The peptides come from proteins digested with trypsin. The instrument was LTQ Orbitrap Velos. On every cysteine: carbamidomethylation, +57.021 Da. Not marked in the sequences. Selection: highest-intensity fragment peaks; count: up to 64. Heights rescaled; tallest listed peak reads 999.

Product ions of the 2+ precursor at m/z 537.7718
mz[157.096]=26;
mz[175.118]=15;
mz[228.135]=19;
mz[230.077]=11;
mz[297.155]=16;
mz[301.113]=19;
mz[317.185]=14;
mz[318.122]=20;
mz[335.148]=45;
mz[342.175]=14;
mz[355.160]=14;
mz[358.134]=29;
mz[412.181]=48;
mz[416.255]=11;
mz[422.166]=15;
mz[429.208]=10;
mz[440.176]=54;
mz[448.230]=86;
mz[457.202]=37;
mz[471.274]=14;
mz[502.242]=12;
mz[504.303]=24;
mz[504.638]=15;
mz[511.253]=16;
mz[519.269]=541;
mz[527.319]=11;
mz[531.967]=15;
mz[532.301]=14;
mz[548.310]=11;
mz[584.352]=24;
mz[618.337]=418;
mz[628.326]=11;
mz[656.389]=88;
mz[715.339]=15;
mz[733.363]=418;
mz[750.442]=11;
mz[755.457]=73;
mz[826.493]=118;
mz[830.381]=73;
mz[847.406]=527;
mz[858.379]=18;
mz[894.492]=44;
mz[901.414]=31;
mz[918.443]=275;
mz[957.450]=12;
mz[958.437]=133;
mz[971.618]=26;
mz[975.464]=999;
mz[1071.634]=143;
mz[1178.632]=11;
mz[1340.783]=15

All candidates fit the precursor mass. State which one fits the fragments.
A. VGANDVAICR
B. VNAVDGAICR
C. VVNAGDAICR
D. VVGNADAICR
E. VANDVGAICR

Answer: A (VGANDVAICR).

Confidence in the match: 99%
Ions assigned: 975.464: y9 | 519.269: y4 | 847.406: y7 | 618.337: y5 | 733.363: y6 | 918.443: y8 | 958.437: y9-NH3 | 448.230: y3 | 830.381: y7-NH3 | 440.176: b5-NH3 | 335.148: y2 | 457.202: b5 | 901.414: y8-NH3 | 358.134: int(GAND) | 157.096: b2 | 318.122: y2-NH3 | 301.113: int(AND) | 228.135: b3 | 175.118: y1 | 342.175: b4 | 957.450: y9-H2O | 502.242: y4-NH3 | 230.077: int(ND) | 429.208: a5